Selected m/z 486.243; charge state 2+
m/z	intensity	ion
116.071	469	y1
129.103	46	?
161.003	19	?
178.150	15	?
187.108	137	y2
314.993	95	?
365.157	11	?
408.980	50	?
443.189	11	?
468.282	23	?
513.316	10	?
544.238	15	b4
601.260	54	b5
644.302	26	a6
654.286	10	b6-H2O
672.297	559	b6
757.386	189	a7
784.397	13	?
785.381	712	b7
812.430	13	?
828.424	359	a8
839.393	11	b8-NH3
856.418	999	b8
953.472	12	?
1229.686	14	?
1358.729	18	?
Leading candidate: REEEGALAP, almost certain, 99%
Chemical formula: C40H66N12O16
Monoisotopic mass: 970.4720 Da
Matched intensity: 91%
Cleavages seen: 5 of 8
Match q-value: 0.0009
Species: Homo sapiens
Stretches of unproven order: R1-E4

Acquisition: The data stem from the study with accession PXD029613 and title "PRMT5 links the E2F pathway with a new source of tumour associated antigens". Sample species: Homo sapiens. Conditions of this sample: strain: HCT116; material: colon cancer cells. No digest: the peptides were measured without adding a protease. Spectra were acquired on Orbitrap Fusion Lumos.